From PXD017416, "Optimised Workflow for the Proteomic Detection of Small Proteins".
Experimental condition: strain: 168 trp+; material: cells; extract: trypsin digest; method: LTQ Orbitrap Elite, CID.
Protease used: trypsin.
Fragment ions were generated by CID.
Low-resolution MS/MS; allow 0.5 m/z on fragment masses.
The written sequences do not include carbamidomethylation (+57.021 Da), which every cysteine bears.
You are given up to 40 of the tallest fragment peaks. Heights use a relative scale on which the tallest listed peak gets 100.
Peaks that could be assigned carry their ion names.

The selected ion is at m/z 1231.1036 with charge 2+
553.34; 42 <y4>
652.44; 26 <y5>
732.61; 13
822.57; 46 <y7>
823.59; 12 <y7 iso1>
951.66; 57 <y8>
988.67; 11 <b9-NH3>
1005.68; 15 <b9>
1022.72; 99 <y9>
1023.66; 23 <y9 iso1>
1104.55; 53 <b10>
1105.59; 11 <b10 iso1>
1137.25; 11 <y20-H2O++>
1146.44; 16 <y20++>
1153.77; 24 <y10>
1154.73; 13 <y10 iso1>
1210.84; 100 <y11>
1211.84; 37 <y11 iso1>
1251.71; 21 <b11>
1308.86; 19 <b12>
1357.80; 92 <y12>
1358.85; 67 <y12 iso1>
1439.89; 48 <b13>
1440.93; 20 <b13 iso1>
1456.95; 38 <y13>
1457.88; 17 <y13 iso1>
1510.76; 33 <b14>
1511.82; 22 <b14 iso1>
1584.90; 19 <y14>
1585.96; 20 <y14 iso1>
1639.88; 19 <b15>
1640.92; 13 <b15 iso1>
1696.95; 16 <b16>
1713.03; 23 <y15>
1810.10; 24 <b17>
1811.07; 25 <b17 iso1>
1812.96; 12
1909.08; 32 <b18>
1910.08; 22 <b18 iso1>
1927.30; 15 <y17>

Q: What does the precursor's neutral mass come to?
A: By the relation M = (m/z − 1.00728) × 2, M is 2460.193 Da.

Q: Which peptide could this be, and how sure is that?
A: AVFGCTLQQVFGMAEGLVNYTR 0.99

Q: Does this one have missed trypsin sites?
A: There are none.

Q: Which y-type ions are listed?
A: y4, y5, y7, y8, y9, y10, y11, y12, y13, y14, y15, y17 and y20.

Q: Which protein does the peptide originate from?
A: 2,3-dihydroxybenzoate-AMP ligase (dhbE, P40871), residues 320 to 341.